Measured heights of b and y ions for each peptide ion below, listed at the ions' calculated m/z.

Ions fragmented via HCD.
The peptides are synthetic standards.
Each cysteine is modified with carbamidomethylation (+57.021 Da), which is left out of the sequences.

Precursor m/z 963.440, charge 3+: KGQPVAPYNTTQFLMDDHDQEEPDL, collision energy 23
247.129/7 (y2)
314.182/3 (b3)
344.182/100 (y3)
473.224/4 (y4)
510.303/3 (b5)
581.341/8 (b6)
643.330/1 (b12++)
716.865/5 (b13++)
773.407/3 (b14++)
955.500/2 (b9)
1022.483/1 (b18++)
1056.547/1 (b10)
1079.997/2 (b19++)
1144.026/2 (b20++)
1208.547/4 (b21++)
1273.069/25 (b22++)
1380.608/1 (y24++)

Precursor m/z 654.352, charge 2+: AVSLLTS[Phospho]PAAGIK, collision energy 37
147.113/24 (y1)
171.113/55 (b2)
258.145/47 (b3)
260.197/6 (y2)
317.218/24 (y3)
371.229/8 (b4)
388.255/32 (y4)
459.293/7 (y5)
556.345/100 (y6)
723.344/11 (y7)
824.391/18 (y8)
920.449/3 (b9)
937.475/20 (y9)
1050.559/3 (y10)
1137.592/5 (y11)

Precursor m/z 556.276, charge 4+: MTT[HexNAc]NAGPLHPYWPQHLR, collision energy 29
175.119/2 (y1)
233.095/36 (b2)
325.690/10 (y5++)
418.730/3 (y6++)
425.262/3 (y3)
524.612/2 (y13+++)
548.788/30 (y8++)
617.317/13 (y9++)
650.373/35 (y5)
722.386/23 (y11++)
750.897/100 (y12++)
786.415/57 (y13++)
836.453/12 (y6)
843.437/66 (y14++)
1096.569/56 (y8)
1233.628/3 (y9)

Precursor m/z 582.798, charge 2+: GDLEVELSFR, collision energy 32
173.056/6 (b2)
175.119/10 (y1)
286.140/24 (b3)
322.187/8 (y2)
409.219/24 (y3)
415.182/15 (b4)
514.251/2 (b5)
522.303/35 (y4)
643.293/1 (b6)
651.346/79 (y5)
750.414/100 (y6)
879.457/55 (y7)
992.541/7 (y8)

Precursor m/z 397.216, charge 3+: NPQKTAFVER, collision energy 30
175.119/34 (y1)
202.119/3 (y3++)
234.632/2 (b4++)
275.653/9 (y4++)
285.156/2 (b5++)
304.162/49 (y2)
320.674/2 (b6++)
403.230/100 (y3)
468.257/7 (b4)
508.264/1 (b9++)
538.298/7 (y9++)
550.298/87 (y4)
569.304/4 (b5)
621.336/26 (y5)
640.341/8 (b6)
722.383/11 (y6)
787.410/3 (b7)
850.478/5 (y7)

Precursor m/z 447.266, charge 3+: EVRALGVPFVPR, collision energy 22
272.172/3 (y2)
308.184/100 (y5++)
313.685/1 (b6++)
363.219/2 (b7++)
371.240/7 (y3)
518.309/11 (y4)
615.361/37 (y5)
626.362/23 (b6)
725.430/40 (b7)

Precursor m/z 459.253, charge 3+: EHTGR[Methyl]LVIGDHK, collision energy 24
147.113/14 (y1)
267.109/34 (b2)
284.172/69 (y2)
368.156/2 (b3)
404.227/17 (b7++)
456.220/9 (y4)
460.769/7 (b8++)
489.280/1 (b9++)
504.801/24 (y9++)
546.793/60 (b10++)
555.325/100 (y10++)
569.304/21 (y5)
595.295/2 (b5)
615.323/30 (b11++)
623.854/2 (y11++)
668.373/2 (y6)
807.447/2 (b7)
1092.580/5 (b10)

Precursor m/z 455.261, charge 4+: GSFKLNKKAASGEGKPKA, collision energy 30
145.061/23 (b2)
218.150/13 (y2)
250.663/55 (y5++)
315.203/100 (y3)
348.533/10 (y11+++)
387.211/16 (y8++)
391.231/3 (y12+++)
420.224/10 (b4)
422.730/13 (y9++)
429.246/6 (y13+++)
440.242/16 (b13+++)
452.274/35 (b8++)
458.248/26 (y10++)
459.249/6 (b14+++)
466.940/13 (y14+++)
487.793/10 (b9++)
500.319/39 (y5)
509.639/32 (y15+++)
522.296/23 (y11++)
523.311/23 (b10++)
533.308/16 (b5)
534.298/13 (b16+++)
558.661/29 (y16+++)
566.827/10 (b11++)
576.997/26 (b17+++)
586.343/10 (y12++)
595.338/26 (b12++)
629.362/10 (y6)
647.351/10 (b6)
659.859/35 (b13++)
686.383/13 (y7)
688.370/13 (b14++)
699.907/6 (y14++)
752.418/6 (b15++)
773.415/19 (y8)
775.446/10 (b7)

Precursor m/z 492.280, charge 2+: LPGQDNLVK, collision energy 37
147.113/49 (y1)
211.144/10 (b2)
246.181/20 (y2)
268.166/2 (b3)
359.265/7 (y3)
396.224/2 (b4)
435.738/78 (y8++)
473.308/18 (y4)
588.335/16 (y5)
625.294/40 (b6)
716.394/14 (y6)
738.378/4 (b7)
773.415/100 (y7)
870.468/29 (y8)

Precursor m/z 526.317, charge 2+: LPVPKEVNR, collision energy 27
211.144/38 (b2)
310.213/23 (b3)
371.714/35 (y6++)
421.248/15 (y7++)
469.775/50 (y8++)
742.421/100 (y6)
841.489/15 (y7)
938.542/8 (y8)

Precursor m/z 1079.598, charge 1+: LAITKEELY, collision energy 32
182.081/3 (y1)
185.128/27 (b2)
298.213/30 (b3)
399.260/49 (b4)
527.355/12 (b5)
656.398/79 (b6)
681.345/32 (y5)
782.393/26 (y6)
785.440/100 (b7)
895.477/8 (y7)
898.524/46 (b8)

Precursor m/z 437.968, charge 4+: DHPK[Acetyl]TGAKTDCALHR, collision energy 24
156.593/2 (y2++)
175.119/5 (y1)
213.135/2 (y3++)
253.093/35 (b2)
312.178/14 (y2)
328.668/5 (y5++)
425.262/11 (y3)
436.706/5 (y7++)
496.299/4 (y4)
499.593/100 (y13+++)
500.753/3 (y8++)
520.251/2 (b4)
536.272/1 (y9++)
547.267/7 (b10++)
564.783/6 (y10++)
615.306/8 (y11++)
627.283/5 (b11++)
656.330/2 (y5)
662.801/7 (b12++)
700.359/3 (y12++)
749.358/3 (b7)
872.404/2 (y7)

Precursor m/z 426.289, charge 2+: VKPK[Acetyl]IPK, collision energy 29
147.113/3 (y1)
228.171/9 (b2)
244.166/12 (y2)
312.708/22 (y5++)
357.250/7 (y3)
527.355/3 (y4)
608.413/2 (b5)
624.408/100 (y5)

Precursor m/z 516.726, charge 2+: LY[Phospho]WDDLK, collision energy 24
147.113/26 (y1)
260.197/100 (y2)
357.121/98 (b2)
375.224/12 (y3)
490.251/12 (y4)
543.200/11 (b3)
658.227/11 (b4)
676.330/90 (y5)
773.254/65 (b5)
886.338/6 (b6)
919.360/58 (y6)